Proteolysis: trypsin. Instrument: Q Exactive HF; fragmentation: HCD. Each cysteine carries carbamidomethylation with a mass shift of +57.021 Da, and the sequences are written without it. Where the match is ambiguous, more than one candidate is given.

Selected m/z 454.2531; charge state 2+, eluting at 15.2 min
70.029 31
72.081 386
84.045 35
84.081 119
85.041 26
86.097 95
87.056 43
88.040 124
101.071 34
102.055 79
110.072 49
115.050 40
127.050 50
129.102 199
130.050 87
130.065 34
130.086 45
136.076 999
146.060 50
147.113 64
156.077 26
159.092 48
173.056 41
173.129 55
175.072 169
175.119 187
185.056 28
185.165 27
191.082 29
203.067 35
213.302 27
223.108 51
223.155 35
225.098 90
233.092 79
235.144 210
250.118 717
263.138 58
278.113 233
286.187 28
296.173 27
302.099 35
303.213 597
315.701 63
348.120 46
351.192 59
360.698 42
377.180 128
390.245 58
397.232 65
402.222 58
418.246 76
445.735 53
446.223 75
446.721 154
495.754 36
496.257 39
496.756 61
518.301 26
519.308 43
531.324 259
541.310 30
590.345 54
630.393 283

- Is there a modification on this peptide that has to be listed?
  No, there is none to report.

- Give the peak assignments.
  136.076 = imm(Y); 250.118 = a2+; 303.213 = y2+; 72.081 = imm(V); 630.393 = y5+; 531.324 = y4+; 278.113 = b2+; 235.144 = internal-YV-CO; 175.119 = y1+; 377.180 = b3+; 88.040 = imm(D); 84.081 = imm(K-NH3); 86.097 = imm(L/I); 397.232 = y6++; 315.701 = y5++; 263.138 = internal-YV; 445.735 = parent-NH3++; 87.056 = a1+; 286.187 = y2-NH3+

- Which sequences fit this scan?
  NYVIDKR
Posterior probability: 0.99